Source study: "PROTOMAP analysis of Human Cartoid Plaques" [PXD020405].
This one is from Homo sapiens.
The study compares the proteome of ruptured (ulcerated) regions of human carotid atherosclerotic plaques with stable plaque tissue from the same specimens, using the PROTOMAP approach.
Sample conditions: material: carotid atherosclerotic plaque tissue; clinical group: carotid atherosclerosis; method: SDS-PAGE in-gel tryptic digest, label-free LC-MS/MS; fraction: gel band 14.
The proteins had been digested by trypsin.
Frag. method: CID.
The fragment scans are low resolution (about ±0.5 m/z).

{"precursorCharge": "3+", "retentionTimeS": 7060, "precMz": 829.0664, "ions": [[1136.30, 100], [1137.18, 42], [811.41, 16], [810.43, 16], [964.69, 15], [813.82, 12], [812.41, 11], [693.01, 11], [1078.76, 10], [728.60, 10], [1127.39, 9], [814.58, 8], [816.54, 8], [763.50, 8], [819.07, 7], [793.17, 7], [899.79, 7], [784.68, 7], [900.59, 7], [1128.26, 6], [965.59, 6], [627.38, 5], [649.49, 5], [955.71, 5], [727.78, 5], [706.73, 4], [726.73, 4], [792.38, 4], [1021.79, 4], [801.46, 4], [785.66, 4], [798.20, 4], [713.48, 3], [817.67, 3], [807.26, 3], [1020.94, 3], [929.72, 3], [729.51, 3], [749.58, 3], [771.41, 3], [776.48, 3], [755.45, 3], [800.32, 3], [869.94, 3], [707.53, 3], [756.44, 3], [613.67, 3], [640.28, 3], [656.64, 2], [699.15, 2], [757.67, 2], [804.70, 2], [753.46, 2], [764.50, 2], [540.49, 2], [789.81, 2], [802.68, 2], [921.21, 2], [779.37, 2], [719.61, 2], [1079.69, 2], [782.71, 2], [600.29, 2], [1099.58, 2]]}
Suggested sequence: TIDDLEETLASAKEENVEIHQT (confidence 99%)
PTMs: none
Theoretical neutral mass: 2484.1868 Da
Explained intensity: 35%
Bond coverage: 6 of 21
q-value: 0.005
Observed mass: 2484.177 Da
Specificity: one end was not made by the enzyme
Order not shown by the fragments: T1-I2, D4-L5, E6-L9, S11-V17, E18-T22
Annotated peaks:
* 627.38 = y5
* 693.01 = y12^2
* 728.60 = y13^2
* 964.69 = y17^2
* 1078.76 = y19^2
* 1127.39 = y20-H2O^2 or y20-NH3^2
* 1136.30 = y20^2